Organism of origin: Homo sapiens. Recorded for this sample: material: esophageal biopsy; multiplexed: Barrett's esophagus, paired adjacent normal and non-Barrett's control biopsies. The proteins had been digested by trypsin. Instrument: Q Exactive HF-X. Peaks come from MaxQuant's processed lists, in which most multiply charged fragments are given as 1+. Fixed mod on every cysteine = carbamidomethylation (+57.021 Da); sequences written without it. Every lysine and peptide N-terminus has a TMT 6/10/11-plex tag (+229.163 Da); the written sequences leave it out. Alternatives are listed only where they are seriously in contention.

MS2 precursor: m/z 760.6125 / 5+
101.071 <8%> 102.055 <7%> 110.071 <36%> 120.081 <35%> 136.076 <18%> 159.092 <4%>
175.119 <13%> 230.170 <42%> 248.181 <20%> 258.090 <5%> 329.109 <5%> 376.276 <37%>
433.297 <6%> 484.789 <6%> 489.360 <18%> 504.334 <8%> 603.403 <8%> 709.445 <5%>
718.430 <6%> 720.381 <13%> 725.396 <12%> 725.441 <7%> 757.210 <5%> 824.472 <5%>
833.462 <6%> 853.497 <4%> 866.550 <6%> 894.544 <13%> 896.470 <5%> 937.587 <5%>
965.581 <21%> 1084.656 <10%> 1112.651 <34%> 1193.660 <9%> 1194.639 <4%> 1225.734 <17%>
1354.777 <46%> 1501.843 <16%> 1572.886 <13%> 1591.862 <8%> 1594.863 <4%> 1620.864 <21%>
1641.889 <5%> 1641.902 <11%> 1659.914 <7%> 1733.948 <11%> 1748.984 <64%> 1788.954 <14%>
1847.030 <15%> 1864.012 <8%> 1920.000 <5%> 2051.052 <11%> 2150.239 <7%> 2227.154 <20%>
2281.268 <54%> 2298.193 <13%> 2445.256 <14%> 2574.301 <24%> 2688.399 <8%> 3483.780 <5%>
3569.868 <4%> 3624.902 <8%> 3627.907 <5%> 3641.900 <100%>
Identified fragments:
175.12	y1
1748.98	y11
1864.01	y12
2227.15	y15
2298.19	y16
2445.26	y17
2574.30	y18
896.47	y19+++
894.54	b4
965.58	b5
1112.65	b6
1225.73	b7
1354.78	b8
1501.84	b9
1572.89	b10
1659.91	b11
2051.05	b14
3624.90	b24
1641.90	b11-H2O
866.55	a4
937.59	a5
1084.66	a6
757.21	precursor-NH3^5
102.06	E immonium
120.08	F immonium
136.08	Y immonium
230.17	intact tag
Best candidate: SKGYAFIEFASFEDAKEALNSCNKR
Reliability: fairly high, 90%
Formula: C159[13C]16H272N38[15N]4O49S; Theoretical neutral mass: 3798.0222 Da; Error: +1.0 ppm; Share of listed intensity explained: 49%; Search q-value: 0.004; Order not shown by the fragments: S1-Y4, F12-E13, A15-K24